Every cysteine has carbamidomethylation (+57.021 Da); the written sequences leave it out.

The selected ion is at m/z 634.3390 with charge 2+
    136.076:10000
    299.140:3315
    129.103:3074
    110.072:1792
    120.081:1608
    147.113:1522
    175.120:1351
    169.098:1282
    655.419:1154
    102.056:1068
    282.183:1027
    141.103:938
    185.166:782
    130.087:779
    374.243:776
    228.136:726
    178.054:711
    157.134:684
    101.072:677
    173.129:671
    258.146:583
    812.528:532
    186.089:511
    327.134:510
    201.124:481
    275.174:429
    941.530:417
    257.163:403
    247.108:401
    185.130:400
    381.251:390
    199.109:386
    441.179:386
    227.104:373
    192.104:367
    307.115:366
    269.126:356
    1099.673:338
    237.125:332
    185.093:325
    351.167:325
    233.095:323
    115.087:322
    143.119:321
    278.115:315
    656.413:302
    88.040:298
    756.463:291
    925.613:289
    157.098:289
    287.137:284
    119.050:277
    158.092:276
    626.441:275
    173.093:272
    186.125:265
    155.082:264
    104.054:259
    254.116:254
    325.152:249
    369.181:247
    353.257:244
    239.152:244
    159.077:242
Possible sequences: {"YYNATPAIVQK": "99%"}
Precursor error: +2.1 ppm; Bond coverage: 7 of 10; Protein's organism: Kuenenia stuttgartiensis; Neutral mass: 1266.663 Da; Order not fixed by the main ion series: P6-I8
Assignments: Q immonium 101.072; y1-H2O 129.103; y1-NH3 130.087; Y immonium 136.076; PA-CO internal 141.103; y1 147.113; AT-H2O internal 155.082; AI-CO internal 157.134; NA-CO internal 158.092; PA internal 169.098; AT internal 173.093; AI internal 185.130; NA internal 186.089; TP internal 199.109; VQ internal 228.136; y2-H2O 257.163; y2-NH3 258.146; NAT-H2O internal 269.126; y2 275.174; YN internal 278.115; PAI internal 282.183; NAT internal 287.137; a2 299.140; b2 327.134; y3 374.243; PAIV internal 381.251; b3 441.179; y6 655.419; y7 756.463; y9 941.530

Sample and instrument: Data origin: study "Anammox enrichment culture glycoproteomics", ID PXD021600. Species in the dataset: Candidatus Kuenenia stuttgartensis and Candidatus Brocadia sapporoensis. Recorded for this sample: material: enrichment culture biomass. Cleaved with trypsin. Precursors were fragmented using HCD; instrument: Q Exactive.